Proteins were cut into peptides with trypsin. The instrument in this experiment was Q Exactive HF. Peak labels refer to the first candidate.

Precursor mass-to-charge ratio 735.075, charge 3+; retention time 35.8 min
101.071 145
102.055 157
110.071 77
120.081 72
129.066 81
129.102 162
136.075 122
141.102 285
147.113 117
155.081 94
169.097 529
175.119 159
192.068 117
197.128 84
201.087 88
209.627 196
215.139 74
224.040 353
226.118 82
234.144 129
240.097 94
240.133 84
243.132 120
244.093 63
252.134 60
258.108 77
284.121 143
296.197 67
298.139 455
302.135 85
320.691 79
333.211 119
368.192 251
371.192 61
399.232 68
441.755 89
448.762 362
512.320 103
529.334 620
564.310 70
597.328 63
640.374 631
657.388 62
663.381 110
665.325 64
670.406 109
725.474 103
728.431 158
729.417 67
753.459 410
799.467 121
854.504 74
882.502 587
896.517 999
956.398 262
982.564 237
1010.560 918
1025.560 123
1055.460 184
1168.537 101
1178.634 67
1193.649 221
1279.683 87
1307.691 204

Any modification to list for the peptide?
None to report.

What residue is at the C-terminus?
The residue is lysine (K).

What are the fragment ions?
  147.113 y_1
  234.144 y_2
  333.211 y_3
  529.334 y_5
  657.388 y_6
  728.431 y_7
  799.467 y_8
  896.517 y_9
  448.762 y_9^2
  1025.560 y_10
  1193.649 y_12
  597.328 y_12^2
  399.232 b_3
  512.320 b_4
  640.374 b_5
  320.691 b_5^2
  753.459 b_6
  882.502 b_7
  441.755 b_7^2
  1010.560 b_8
  1307.691 b_11
  129.102 y_1-18
  854.504 a_7
  982.564 a_8
  141.102 internal PA-28
  169.097 internal PA
  197.128 internal PV
  201.087 internal AE
  215.139 internal LE-28
  226.118 internal QP
  240.097 internal EQ-18
  240.133 internal PAA
  243.132 internal LE
  258.108 internal EQ
  296.197 internal PVV
  298.139 internal PAE
  368.192 internal PAAQ
  371.192 internal ELQ
  564.310 internal PAAQPV
  101.071 imm. Q
  102.055 imm. E

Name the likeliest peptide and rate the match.
RLELQLEQPAEPAAQPVVSK (prob. 0.99)

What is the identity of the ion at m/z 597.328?
m/z 597.328 is labelled y_12^2, which refers to the last 12 residues (PAEPAAQPVVSK), charge 2+.